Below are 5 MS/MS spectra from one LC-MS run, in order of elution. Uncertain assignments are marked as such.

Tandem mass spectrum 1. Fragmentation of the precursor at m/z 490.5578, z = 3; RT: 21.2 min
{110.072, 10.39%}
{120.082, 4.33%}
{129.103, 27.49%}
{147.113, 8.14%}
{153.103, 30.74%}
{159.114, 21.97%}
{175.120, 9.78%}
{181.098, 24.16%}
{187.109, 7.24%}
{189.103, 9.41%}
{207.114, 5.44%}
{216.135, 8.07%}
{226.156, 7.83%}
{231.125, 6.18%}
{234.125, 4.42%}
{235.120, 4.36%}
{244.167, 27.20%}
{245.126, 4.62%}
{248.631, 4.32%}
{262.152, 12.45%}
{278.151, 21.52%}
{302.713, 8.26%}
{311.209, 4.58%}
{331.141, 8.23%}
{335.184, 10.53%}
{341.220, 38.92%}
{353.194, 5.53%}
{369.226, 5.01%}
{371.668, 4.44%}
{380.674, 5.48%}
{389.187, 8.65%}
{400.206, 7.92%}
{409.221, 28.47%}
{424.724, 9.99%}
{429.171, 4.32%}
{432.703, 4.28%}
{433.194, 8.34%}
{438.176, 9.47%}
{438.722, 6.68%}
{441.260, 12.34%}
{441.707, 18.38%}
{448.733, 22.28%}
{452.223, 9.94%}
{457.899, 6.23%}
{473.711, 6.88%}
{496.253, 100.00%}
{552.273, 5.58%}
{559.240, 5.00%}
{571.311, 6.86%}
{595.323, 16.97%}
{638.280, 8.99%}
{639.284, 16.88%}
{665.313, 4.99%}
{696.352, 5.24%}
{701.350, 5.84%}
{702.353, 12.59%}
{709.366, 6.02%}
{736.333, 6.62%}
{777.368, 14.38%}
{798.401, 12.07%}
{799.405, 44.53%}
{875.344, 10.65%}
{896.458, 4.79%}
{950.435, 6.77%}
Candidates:
1) SKHPS[Phospho]GSNVSFSR (75%)
2) SKHPSGS[Phospho]NVSFSR (20%)
These differ only in where the modification sits.
Annotation (top candidate):
{110.072, 10.39%} (immonium H)
{120.082, 4.33%} (immonium F)
{129.103, 27.49%} (unknown)
{147.113, 8.14%} (unknown)
{153.103, 30.74%} (unknown)
{159.114, 21.97%} (unknown)
{175.120, 9.78%} (y1)
{181.098, 24.16%} (unknown)
{187.109, 7.24%} (unknown)
{189.103, 9.41%} (unknown)
{207.114, 5.44%} (unknown)
{216.135, 8.07%} (b2)
{226.156, 7.83%} (unknown)
{231.125, 6.18%} (unknown)
{234.125, 4.42%} (unknown)
{235.120, 4.36%} (unknown)
{244.167, 27.20%} (unknown)
{245.126, 4.62%} (y2-17)
{248.631, 4.32%} (y4^2)
{262.152, 12.45%} (y2)
{278.151, 21.52%} (unknown)
{302.713, 8.26%} (unknown)
{311.209, 4.58%} (unknown)
{331.141, 8.23%} (unknown)
{335.184, 10.53%} (b3-18)
{341.220, 38.92%} (unknown)
{353.194, 5.53%} (b3)
{369.226, 5.01%} (unknown)
{371.668, 4.44%} (unknown)
{380.674, 5.48%} (unknown)
{389.187, 8.65%} (b8-98^2)
{400.206, 7.92%} (unknown)
{409.221, 28.47%} (y3)
{424.724, 9.99%} (unknown)
{429.171, 4.32%} (b8-18^2)
{432.703, 4.28%} (unknown)
{433.194, 8.34%} (unknown)
{438.176, 9.47%} (b8^2)
{438.722, 6.68%} (b9-98^2)
{441.260, 12.34%} (unknown)
{441.707, 18.38%} (unknown)
{448.733, 22.28%} (unknown)
{452.223, 9.94%} (unknown)
{457.899, 6.23%} (prec-98^3)
{473.711, 6.88%} (unknown)
{496.253, 100.00%} (y4)
{552.273, 5.58%} (unknown)
{559.240, 5.00%} (y10^2)
{571.311, 6.86%} (unknown)
{595.323, 16.97%} (y5)
{638.280, 8.99%} (unknown)
{639.284, 16.88%} (unknown)
{665.313, 4.99%} (unknown)
{696.352, 5.24%} (unknown)
{701.350, 5.84%} (unknown)
{702.353, 12.59%} (unknown)
{709.366, 6.02%} (y6)
{736.333, 6.62%} (unknown)
{777.368, 14.38%} (b8-98)
{798.401, 12.07%} (unknown)
{799.405, 44.53%} (unknown)
{875.344, 10.65%} (b8)
{896.458, 4.79%} (unknown)
{950.435, 6.77%} (unknown)

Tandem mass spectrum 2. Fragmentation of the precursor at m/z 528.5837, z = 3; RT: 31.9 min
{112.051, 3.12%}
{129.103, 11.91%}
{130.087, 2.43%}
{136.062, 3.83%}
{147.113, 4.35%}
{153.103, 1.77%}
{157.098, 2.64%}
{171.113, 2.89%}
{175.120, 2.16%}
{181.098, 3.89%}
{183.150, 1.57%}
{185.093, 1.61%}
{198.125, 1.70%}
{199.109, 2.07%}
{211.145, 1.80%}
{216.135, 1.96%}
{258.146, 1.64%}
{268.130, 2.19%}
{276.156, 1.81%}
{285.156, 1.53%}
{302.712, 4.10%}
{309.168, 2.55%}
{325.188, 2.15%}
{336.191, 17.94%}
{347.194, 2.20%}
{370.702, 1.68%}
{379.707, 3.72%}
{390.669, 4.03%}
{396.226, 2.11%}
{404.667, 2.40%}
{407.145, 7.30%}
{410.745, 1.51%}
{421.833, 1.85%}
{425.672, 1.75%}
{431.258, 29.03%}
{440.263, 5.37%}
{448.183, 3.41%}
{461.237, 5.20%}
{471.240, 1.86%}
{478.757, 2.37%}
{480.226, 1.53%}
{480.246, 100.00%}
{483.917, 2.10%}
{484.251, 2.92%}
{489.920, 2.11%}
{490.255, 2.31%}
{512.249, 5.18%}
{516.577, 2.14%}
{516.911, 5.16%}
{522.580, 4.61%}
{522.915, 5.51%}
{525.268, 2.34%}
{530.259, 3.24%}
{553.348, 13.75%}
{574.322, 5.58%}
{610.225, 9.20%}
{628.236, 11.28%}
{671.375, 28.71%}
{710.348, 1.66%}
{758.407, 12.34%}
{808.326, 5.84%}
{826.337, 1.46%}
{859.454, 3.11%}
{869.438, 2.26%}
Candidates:
1) KSS[Phospho]TGSPTSPLNAEK (50%)
2) KSSTGS[Phospho]PTSPLNAEK (30%)
3) KSST[Phospho]GSPTSPLNAEK (15%)
These differ only in where the modification sits.
Annotation (top candidate):
{112.051, 3.12%} (unknown)
{129.103, 11.91%} (y1-18)
{130.087, 2.43%} (y1-17)
{136.062, 3.83%} (unknown)
{147.113, 4.35%} (y1)
{153.103, 1.77%} (unknown)
{157.098, 2.64%} (unknown)
{171.113, 2.89%} (unknown)
{175.120, 2.16%} (unknown)
{181.098, 3.89%} (unknown)
{183.150, 1.57%} (unknown)
{185.093, 1.61%} (unknown)
{198.125, 1.70%} (b2-18)
{199.109, 2.07%} (b2-17)
{211.145, 1.80%} (unknown)
{216.135, 1.96%} (b2)
{258.146, 1.64%} (y2-18)
{268.130, 2.19%} (unknown)
{276.156, 1.81%} (y2)
{285.156, 1.53%} (b3-98)
{302.712, 4.10%} (unknown)
{309.168, 2.55%} (unknown)
{325.188, 2.15%} (internal PLN)
{336.191, 17.94%} (y6^2)
{347.194, 2.20%} (y3)
{370.702, 1.68%} (y7-18^2)
{379.707, 3.72%} (y7^2)
{390.669, 4.03%} (unknown)
{396.226, 2.11%} (internal PLNA)
{404.667, 2.40%} (b8-18^2)
{407.145, 7.30%} (unknown)
{410.745, 1.51%} (unknown)
{421.833, 1.85%} (unknown)
{425.672, 1.75%} (unknown)
{431.258, 29.03%} (unknown)
{440.263, 5.37%} (unknown)
{448.183, 3.41%} (b9-18^2)
{461.237, 5.20%} (y4)
{471.240, 1.86%} (unknown)
{478.757, 2.37%} (y9^2)
{480.226, 1.53%} (unknown)
{480.246, 100.00%} (unknown)
{483.917, 2.10%} (unknown)
{484.251, 2.92%} (unknown)
{489.920, 2.11%} (unknown)
{490.255, 2.31%} (unknown)
{512.249, 5.18%} (unknown)
{516.577, 2.14%} (unknown)
{516.911, 5.16%} (unknown)
{522.580, 4.61%} (prec-18^3)
{522.915, 5.51%} (prec-18^3+i)
{525.268, 2.34%} (internal PLNAE)
{530.259, 3.24%} (b6-98)
{553.348, 13.75%} (unknown)
{574.322, 5.58%} (y5)
{610.225, 9.20%} (b6-18)
{628.236, 11.28%} (b6)
{671.375, 28.71%} (y6)
{710.348, 1.66%} (unknown)
{758.407, 12.34%} (y7)
{808.326, 5.84%} (b8-18)
{826.337, 1.46%} (b8)
{859.454, 3.11%} (y8)
{869.438, 2.26%} (unknown)

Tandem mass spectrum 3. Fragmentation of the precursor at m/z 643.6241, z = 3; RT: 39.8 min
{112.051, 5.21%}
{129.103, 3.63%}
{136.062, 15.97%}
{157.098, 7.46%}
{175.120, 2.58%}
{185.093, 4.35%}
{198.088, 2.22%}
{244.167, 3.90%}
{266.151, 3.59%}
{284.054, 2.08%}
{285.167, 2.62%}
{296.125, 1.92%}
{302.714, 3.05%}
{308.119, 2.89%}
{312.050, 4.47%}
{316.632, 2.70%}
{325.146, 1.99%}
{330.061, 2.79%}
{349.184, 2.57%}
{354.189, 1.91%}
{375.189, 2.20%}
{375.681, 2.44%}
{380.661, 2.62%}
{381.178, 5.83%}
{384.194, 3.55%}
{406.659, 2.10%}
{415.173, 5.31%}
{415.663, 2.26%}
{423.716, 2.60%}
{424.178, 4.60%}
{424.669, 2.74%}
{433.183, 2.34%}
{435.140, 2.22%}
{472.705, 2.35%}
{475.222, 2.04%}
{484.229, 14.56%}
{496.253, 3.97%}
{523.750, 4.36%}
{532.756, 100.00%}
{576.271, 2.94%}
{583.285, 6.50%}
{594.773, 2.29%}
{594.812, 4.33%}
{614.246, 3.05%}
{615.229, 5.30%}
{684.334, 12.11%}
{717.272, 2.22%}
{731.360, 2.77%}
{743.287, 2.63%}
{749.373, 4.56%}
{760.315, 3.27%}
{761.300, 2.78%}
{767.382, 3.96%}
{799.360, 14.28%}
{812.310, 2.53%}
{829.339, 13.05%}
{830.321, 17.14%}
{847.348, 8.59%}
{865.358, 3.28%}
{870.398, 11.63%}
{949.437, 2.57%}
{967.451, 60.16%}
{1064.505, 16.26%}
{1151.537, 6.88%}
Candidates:
1) QRS[Phospho]PTQSPPADTSFSSR (98%)
Molecular formula: C76H122N25O32P; Monoisotopic mass: 1927.8425 Da; Matched intensity: 71%; Residues whose order the peaks leave open: Q1-R2, S3-Q6
Annotation:
{112.051, 5.21%} (unknown)
{129.103, 3.63%} (unknown)
{136.062, 15.97%} (unknown)
{157.098, 7.46%} (internal SP-28)
{175.120, 2.58%} (y1)
{185.093, 4.35%} (internal SP)
{198.088, 2.22%} (unknown)
{244.167, 3.90%} (unknown)
{266.151, 3.59%} (internal PPA)
{284.054, 2.08%} (unknown)
{285.167, 2.62%} (b2)
{296.125, 1.92%} (unknown)
{302.714, 3.05%} (unknown)
{308.119, 2.89%} (unknown)
{312.050, 4.47%} (unknown)
{316.632, 2.70%} (b5-18^2)
{325.146, 1.99%} (unknown)
{330.061, 2.79%} (unknown)
{349.184, 2.57%} (y3)
{354.189, 1.91%} (b3-98)
{375.189, 2.20%} (unknown)
{375.681, 2.44%} (unknown)
{380.661, 2.62%} (b6-18^2)
{381.178, 5.83%} (internal PPAD)
{384.194, 3.55%} (b7-98^2)
{406.659, 2.10%} (unknown)
{415.173, 5.31%} (unknown)
{415.663, 2.26%} (unknown)
{423.716, 2.60%} (unknown)
{424.178, 4.60%} (unknown)
{424.669, 2.74%} (b7-17^2)
{433.183, 2.34%} (b7^2)
{435.140, 2.22%} (b3-17)
{472.705, 2.35%} (b8-18^2)
{475.222, 2.04%} (y9-18^2)
{484.229, 14.56%} (y9^2)
{496.253, 3.97%} (y4)
{523.750, 4.36%} (y10-18^2)
{532.756, 100.00%} (y10^2)
{576.271, 2.94%} (y11^2)
{583.285, 6.50%} (y5)
{594.773, 2.29%} (unknown)
{594.812, 4.33%} (unknown)
{614.246, 3.05%} (unknown)
{615.229, 5.30%} (unknown)
{684.334, 12.11%} (y6)
{717.272, 2.22%} (unknown)
{731.360, 2.77%} (unknown)
{743.287, 2.63%} (unknown)
{749.373, 4.56%} (unknown)
{760.315, 3.27%} (b6-18)
{761.300, 2.78%} (b6-17)
{767.382, 3.96%} (b7-98)
{799.360, 14.28%} (y7)
{812.310, 2.53%} (unknown)
{829.339, 13.05%} (unknown)
{830.321, 17.14%} (unknown)
{847.348, 8.59%} (b7-18)
{865.358, 3.28%} (b7)
{870.398, 11.63%} (y8)
{949.437, 2.57%} (y9-18)
{967.451, 60.16%} (y9)
{1064.505, 16.26%} (y10)
{1151.537, 6.88%} (y11)

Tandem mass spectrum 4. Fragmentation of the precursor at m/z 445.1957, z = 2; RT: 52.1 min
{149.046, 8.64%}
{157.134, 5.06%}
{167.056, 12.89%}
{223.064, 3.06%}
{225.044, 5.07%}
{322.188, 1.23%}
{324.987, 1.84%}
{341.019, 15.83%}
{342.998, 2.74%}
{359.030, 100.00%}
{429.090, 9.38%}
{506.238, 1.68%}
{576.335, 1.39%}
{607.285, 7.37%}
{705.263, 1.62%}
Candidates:
1) ALT[Phospho]DSFR (45%)
2) ALTDS[Phospho]FR (45%)
These differ only in where the modification sits.
Annotation (top candidate):
{149.046, 8.64%} (unknown)
{157.134, 5.06%} (a2)
{167.056, 12.89%} (unknown)
{223.064, 3.06%} (unknown)
{225.044, 5.07%} (unknown)
{322.188, 1.23%} (y2)
{324.987, 1.84%} (unknown)
{341.019, 15.83%} (unknown)
{342.998, 2.74%} (unknown)
{359.030, 100.00%} (unknown)
{429.090, 9.38%} (unknown)
{506.238, 1.68%} (y4-18)
{576.335, 1.39%} (unknown)
{607.285, 7.37%} (y5-98)
{705.263, 1.62%} (y5)

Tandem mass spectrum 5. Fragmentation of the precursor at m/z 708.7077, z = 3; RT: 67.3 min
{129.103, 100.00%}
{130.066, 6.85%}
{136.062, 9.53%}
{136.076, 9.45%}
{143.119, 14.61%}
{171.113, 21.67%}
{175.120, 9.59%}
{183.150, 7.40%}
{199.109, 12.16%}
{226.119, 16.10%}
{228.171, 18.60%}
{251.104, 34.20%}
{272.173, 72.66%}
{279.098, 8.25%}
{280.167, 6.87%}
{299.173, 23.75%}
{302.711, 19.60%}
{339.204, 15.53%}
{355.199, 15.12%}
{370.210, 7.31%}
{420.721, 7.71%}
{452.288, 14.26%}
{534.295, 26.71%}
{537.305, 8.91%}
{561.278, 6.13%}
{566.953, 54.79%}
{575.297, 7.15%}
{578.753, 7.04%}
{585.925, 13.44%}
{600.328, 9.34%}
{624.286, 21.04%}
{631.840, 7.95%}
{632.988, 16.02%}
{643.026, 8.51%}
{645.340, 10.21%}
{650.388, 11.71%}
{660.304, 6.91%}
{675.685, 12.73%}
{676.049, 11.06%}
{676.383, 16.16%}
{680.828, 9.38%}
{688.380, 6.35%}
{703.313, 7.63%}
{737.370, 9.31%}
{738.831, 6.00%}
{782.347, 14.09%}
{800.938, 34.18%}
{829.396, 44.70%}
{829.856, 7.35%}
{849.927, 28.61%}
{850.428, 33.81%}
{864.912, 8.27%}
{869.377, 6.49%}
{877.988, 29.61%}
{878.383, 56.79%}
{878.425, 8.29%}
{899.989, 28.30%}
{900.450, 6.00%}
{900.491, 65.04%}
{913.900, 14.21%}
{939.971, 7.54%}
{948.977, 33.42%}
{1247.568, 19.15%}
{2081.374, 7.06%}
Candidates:
1) VKPTPQLLPPTERPMS[Phospho]PR (90%)
Molecular formula: C91H155N26O28PS; Monoisotopic mass: 2123.0962 Da; Matched intensity: 41%; Residues whose order the peaks leave open: P5-Q6, P9-S16
Annotation:
{129.103, 100.00%} (unknown)
{130.066, 6.85%} (unknown)
{136.062, 9.53%} (unknown)
{136.076, 9.45%} (unknown)
{143.119, 14.61%} (unknown)
{171.113, 21.67%} (unknown)
{175.120, 9.59%} (y1)
{183.150, 7.40%} (unknown)
{199.109, 12.16%} (unknown)
{226.119, 16.10%} (unknown)
{228.171, 18.60%} (b2)
{251.104, 34.20%} (unknown)
{272.173, 72.66%} (y2)
{279.098, 8.25%} (unknown)
{280.167, 6.87%} (unknown)
{299.173, 23.75%} (unknown)
{302.711, 19.60%} (unknown)
{339.204, 15.53%} (internal PQL)
{355.199, 15.12%} (unknown)
{370.210, 7.31%} (unknown)
{420.721, 7.71%} (unknown)
{452.288, 14.26%} (internal PQLL)
{534.295, 26.71%} (unknown)
{537.305, 8.91%} (internal PTPQL)
{561.278, 6.13%} (unknown)
{566.953, 54.79%} (unknown)
{575.297, 7.15%} (y10-98^2)
{578.753, 7.04%} (unknown)
{585.925, 13.44%} (unknown)
{600.328, 9.34%} (unknown)
{624.286, 21.04%} (y10^2)
{631.840, 7.95%} (y11-98^2)
{632.988, 16.02%} (y16^3)
{643.026, 8.51%} (unknown)
{645.340, 10.21%} (unknown)
{650.388, 11.71%} (internal PTPQLL)
{660.304, 6.91%} (unknown)
{675.685, 12.73%} (y17^3)
{676.049, 11.06%} (prec-98^3)
{676.383, 16.16%} (prec-98^3+i)
{680.828, 9.38%} (y11^2)
{688.380, 6.35%} (y12-98^2)
{703.313, 7.63%} (unknown)
{737.370, 9.31%} (y12^2)
{738.831, 6.00%} (unknown)
{782.347, 14.09%} (unknown)
{800.938, 34.18%} (y14-98^2)
{829.396, 44.70%} (unknown)
{829.856, 7.35%} (unknown)
{849.927, 28.61%} (y14^2)
{850.428, 33.81%} (y14^2+i)
{864.912, 8.27%} (unknown)
{869.377, 6.49%} (unknown)
{877.988, 29.61%} (b16-98^2)
{878.383, 56.79%} (unknown)
{878.425, 8.29%} (unknown)
{899.989, 28.30%} (y16-98^2)
{900.450, 6.00%} (y15^2)
{900.491, 65.04%} (unknown)
{913.900, 14.21%} (unknown)
{939.971, 7.54%} (y16-18^2)
{948.977, 33.42%} (y16^2)
{1247.568, 19.15%} (y10)
{2081.374, 7.06%} (unknown)

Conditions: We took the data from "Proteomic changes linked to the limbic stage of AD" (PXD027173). Source organism: Homo sapiens. Cryostat sections lysed in SDS/DTT, alkylated, ethanol precipitated; lysines chemically acetylated with NAS-d3 for global/acetylome, or Fe(III)-IMAC phosphopeptide enrichment; tryptic digestion; nanoLC C18 on Q Exactive HF-X, top20 or top15 DDA. The digesting enzyme was trypsin. MS/MS fragmentation: HCD.